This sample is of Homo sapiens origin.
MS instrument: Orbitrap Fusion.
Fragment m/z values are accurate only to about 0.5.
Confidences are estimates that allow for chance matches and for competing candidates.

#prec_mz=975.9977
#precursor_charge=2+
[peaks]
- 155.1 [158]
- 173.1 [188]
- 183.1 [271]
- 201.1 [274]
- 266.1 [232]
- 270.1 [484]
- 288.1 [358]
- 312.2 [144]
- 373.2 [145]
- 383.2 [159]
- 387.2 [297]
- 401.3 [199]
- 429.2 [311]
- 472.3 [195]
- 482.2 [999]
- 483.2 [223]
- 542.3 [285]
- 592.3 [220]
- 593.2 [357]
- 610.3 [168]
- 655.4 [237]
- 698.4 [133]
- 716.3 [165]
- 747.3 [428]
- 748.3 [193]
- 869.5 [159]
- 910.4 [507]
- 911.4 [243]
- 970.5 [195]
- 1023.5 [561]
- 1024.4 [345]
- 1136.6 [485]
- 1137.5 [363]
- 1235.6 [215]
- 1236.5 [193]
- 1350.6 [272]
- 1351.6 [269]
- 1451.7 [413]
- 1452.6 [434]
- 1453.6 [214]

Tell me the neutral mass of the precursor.
By the relation M = (m/z − 1.00728) × 2, M is 1949.981 Da.

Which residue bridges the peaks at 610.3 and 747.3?
The interval measures 137.0 and matches histidine (H), residue mass 137.1.

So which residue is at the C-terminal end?
K (lysine).

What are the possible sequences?
VTEGLTDVILYHQPDDK[Label:13C(6)15N(2)]
How sure: firm

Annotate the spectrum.
y4 482.2 | y8 1023.5 | y7 910.4 | y9 1136.6 | y2 270.1 | y6 747.3 | y12 1451.7 | y9 isotope 1137.5 | y5-NH3 593.2 | y8 isotope 1024.4 | b4 387.2 | b2 201.1 | y11 1350.6 | b2-H2O 183.1 | y11 isotope 1351.6 | y7 isotope 911.4 | y4 isotope 483.2 | y5-H2O 592.3 | y10 1235.6 | a5 472.3 | y10 isotope 1236.5 | y6 isotope 748.3 | a2 173.1 | y5 610.3 | b7 716.3 | y1 155.1 | b3-H2O 312.2 | b7-H2O 698.4

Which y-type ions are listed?
y1, y2, y4, y5, y6, y7, y8, y9, y10, y11 and y12.

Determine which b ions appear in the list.
b2, b4 and b7.